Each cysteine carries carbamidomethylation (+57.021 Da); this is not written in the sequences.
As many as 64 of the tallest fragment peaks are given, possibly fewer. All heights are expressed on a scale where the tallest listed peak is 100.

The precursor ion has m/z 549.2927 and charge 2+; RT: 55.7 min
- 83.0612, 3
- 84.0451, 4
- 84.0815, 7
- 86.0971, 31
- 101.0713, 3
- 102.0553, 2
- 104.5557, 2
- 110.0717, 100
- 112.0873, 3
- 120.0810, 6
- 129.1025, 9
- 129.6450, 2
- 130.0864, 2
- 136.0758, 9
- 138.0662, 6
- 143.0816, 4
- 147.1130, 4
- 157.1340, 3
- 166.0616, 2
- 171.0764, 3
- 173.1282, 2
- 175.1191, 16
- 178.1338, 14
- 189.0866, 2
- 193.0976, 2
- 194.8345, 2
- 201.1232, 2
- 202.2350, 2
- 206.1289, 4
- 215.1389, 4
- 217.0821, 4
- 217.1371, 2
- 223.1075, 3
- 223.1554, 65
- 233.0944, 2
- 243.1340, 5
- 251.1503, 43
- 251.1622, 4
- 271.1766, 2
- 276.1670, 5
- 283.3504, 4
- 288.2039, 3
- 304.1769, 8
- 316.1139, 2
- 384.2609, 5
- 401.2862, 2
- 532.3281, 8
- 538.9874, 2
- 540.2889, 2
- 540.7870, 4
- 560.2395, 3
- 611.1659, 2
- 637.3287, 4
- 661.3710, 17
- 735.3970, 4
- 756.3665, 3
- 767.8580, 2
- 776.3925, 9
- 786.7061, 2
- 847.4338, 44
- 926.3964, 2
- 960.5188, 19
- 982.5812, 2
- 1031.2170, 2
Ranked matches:
1) HLADEMLLR - 0.99
Elemental formula: C47H80N14O14S; Calculated mass: 1096.5699 Da; Error: +0.8 ppm; Intensity explained: 71%; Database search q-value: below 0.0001; Taxon: Dicentrarchus labrax; Observed mass: 1096.571 Da
Identified fragments: y1+ 175.1191, y2+ 288.2039, y3+ 401.2862, y4+ 532.3281, y5+ 661.3710, y6+ 776.3925, y7+ 847.4338, y8+ 960.5188, b2+ 251.1503, y2-NH3+ 271.1766, y3-NH3+ 384.2609, b3-H2O+ 304.1769, a2+ 223.1554, prec-H2O++ 540.2889, int(ADE) 316.1139, imm(E-H2O) 84.0451, imm(L/I) 86.0971, imm(E) 102.0553, imm(H) 110.0717, imm(R-NH3) 112.0873

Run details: Source species: Dicentrarchus labrax. Experimental condition: material: liver; time: 85 days of feeding. Protease for the digest: trypsin. These spectra were measured on Q Exactive.